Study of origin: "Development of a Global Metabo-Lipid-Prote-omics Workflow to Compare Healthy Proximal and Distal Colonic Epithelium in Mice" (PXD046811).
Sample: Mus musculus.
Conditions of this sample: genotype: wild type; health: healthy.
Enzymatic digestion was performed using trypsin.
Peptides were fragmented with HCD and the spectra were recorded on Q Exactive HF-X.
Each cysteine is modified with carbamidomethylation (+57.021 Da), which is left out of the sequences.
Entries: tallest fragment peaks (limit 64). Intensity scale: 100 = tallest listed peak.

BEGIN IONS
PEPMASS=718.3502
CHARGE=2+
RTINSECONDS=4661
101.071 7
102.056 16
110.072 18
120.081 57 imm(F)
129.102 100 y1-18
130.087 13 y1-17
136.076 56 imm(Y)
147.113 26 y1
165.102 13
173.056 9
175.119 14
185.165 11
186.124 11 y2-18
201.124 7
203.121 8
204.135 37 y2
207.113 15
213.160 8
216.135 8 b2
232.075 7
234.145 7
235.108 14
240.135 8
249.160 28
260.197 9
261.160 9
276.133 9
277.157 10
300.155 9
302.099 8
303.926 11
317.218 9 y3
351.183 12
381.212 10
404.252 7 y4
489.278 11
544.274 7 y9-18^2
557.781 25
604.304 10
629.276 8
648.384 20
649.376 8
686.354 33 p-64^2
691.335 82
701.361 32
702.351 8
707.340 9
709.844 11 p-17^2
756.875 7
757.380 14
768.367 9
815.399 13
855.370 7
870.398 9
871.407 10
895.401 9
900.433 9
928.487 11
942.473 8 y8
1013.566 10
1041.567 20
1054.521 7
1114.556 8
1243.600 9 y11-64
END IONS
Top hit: KSDYFM(+15.99)PFSIGK
Match probability: 0.99
PTMs: oxidation on M6 | Elemental formula: C67H98N14O19S | Monoisotopic mass: 1434.6853 Da | Error: +0.4 ppm | Share of listed intensity explained: 38% | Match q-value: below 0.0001 | Protein match: Cytochrome P450 2C55 (Cyp2c55, Q9D816) | Order taken from the database: K1-S2, D3-Y4, F5-F8